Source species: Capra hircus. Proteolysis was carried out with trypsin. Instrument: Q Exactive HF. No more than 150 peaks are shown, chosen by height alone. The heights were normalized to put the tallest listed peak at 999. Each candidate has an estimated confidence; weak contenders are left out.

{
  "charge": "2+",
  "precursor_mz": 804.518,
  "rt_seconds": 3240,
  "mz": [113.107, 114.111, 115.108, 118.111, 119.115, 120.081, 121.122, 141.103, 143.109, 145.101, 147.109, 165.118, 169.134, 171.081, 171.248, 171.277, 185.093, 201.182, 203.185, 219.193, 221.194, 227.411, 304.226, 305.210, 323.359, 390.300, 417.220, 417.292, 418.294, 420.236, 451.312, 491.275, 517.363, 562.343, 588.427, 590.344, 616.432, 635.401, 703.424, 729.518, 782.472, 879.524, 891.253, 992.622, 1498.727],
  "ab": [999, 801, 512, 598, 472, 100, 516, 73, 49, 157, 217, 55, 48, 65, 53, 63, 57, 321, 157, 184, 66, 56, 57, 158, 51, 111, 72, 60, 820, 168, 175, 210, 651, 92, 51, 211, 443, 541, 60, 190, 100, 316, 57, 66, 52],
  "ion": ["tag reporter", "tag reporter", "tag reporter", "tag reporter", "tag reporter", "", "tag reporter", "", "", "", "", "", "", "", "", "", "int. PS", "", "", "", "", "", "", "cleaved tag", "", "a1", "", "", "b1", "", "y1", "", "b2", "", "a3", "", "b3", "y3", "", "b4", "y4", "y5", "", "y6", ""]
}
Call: [iTRAQ8plex]-LVVLPFPSK[iTRAQ8plex], very strong, 99%
Mods: an iTRAQ 8-plex tag on the N-terminus and an iTRAQ 8-plex tag on K9 | Calculated monoisotopic mass: 1607.0272 Da | Intensity explained: 73% | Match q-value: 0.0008 | Order not fixed by the main ion series: P7-S8